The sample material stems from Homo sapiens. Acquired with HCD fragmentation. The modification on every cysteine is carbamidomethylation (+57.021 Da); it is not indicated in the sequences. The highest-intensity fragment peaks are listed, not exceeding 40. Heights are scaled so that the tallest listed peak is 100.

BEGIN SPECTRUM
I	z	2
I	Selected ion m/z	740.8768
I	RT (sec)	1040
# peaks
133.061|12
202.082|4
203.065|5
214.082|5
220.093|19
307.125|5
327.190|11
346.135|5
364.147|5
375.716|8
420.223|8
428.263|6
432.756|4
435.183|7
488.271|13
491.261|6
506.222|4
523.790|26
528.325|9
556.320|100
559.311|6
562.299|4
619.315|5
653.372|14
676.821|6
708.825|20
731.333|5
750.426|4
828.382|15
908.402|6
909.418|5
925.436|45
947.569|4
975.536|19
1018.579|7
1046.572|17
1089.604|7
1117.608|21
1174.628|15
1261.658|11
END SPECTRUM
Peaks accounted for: 133.06 y1, 220.09 y2, 307.13 y3, 364.15 y4, 435.18 y5, 506.22 y6, 731.33 y8, 828.38 y9, 925.44 y10, 428.26 b4, 556.32 b5, 653.37 b6, 750.43 b7, 375.72 b7^2+, 975.54 b9, 488.27 b9^2+, 1046.57 b10, 523.79 b10^2+, 1117.61 b11, 559.31 b11^2+, 1174.63 b12, 1261.66 b13, 202.08 y2-H2O, 203.07 y2-NH3, 346.14 y4-H2O, 908.40 y10-NH3, 528.33 a5, 1018.58 a10, 420.22 internal QPPP, 491.26 internal PPPQA, 562.30 internal PPPQAA
Candidate peptides:
#1 RATVQPPPQAAGSSN [0.99]
Mods: none | Elemental formula: C61H101N21O22 | Calculated monoisotopic mass: 1479.7430 Da | Matched intensity: 87% | Cleavages seen: 10 of 14 | Protein match: AP2-associated protein kinase 1 (AAK1, Q2M2I8) | Residues: 393-407 | Observed mass: 1479.739 Da | Stretches of unproven order: R1-V4, P8-Q9